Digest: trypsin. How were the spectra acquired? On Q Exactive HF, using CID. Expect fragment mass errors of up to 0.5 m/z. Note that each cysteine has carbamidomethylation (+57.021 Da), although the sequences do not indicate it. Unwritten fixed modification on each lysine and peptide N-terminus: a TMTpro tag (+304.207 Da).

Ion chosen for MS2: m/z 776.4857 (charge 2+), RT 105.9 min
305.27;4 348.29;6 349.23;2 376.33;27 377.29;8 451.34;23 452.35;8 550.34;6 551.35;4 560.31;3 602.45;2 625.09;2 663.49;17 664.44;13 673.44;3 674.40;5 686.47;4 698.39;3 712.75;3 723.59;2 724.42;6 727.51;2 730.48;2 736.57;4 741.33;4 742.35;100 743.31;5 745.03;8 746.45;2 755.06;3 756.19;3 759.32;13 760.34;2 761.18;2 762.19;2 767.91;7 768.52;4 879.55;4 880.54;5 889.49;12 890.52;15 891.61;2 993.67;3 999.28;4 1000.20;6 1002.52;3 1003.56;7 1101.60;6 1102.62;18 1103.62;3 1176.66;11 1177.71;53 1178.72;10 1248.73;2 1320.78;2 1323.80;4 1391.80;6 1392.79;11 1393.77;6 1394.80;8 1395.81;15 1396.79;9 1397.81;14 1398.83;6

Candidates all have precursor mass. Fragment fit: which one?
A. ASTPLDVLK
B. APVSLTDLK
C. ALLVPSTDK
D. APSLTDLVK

D
Number of matched b and y ions: 7 for A, 4 for B, 6 for C and 11 for D.

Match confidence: almost certain, 98%
Labelled peaks: 376.33 -> b1, 451.34 -> y1, 663.49 -> y3, 889.49 -> b6, 1176.66 -> y8, 452.35 -> y1 isotope, 377.29 -> b1 isotope, 348.29 -> a1, 550.34 -> y2, 1101.60 -> b8, 879.55 -> y5, 1002.52 -> b7, 673.44 -> b4, 560.31 -> b3, 746.45 -> a5